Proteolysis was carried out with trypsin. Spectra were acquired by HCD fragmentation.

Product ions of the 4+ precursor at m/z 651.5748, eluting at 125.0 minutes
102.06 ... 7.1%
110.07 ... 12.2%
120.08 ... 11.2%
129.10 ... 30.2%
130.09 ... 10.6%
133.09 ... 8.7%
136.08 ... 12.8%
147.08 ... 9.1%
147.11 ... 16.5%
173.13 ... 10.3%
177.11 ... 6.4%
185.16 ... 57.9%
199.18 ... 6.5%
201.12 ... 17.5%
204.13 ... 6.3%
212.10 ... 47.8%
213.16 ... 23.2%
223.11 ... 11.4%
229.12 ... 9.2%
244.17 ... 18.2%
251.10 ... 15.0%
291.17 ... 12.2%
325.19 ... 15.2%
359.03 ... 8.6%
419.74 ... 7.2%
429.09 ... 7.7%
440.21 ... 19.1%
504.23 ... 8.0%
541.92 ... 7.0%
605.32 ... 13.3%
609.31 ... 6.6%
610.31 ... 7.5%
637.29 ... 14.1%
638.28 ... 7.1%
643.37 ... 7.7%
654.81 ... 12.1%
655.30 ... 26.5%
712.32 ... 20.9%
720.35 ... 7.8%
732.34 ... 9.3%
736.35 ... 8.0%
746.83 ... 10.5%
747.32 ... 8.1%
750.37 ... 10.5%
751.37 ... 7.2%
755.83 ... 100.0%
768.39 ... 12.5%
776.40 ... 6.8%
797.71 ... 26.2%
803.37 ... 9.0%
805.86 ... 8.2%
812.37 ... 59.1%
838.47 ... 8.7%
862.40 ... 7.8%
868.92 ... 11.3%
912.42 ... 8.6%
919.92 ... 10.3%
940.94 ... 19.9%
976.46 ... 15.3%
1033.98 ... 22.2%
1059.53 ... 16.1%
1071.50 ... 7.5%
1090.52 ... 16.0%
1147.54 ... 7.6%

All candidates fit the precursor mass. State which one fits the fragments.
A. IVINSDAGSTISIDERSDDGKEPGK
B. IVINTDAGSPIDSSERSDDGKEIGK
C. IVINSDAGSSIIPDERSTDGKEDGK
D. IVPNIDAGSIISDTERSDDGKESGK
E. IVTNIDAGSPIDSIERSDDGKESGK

Selected: D, IVPNIDAGSIISDTERSDDGKESGK.

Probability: 99%
Labelled peaks: y1 (147.11), y2 (204.13), y3 (291.17), y6 (605.32), y7 (720.35), y12(2+) (654.81), y13(2+) (712.32), y14(2+) (755.83), y14(3+) (504.23), y15(2+) (812.37), y15(3+) (541.92), y16(2+) (868.92), y17(2+) (912.42), y18(2+) (940.94), y19(2+) (976.46), y20(2+) (1033.98), y21(2+) (1090.52), y22(2+) (1147.54), y23(3+) (797.71), b2 (213.16), y1-H2O (129.10), y1-NH3 (130.09), y14-H2O(2+) (746.83), y14-NH3(2+) (747.32), y15-H2O(2+) (803.37), a2 (185.16), int SI-CO (173.13), int SI (201.12), int PN (212.10), int ID (229.12), int PNI (325.19), int PNID (440.21), Imm-E (102.06)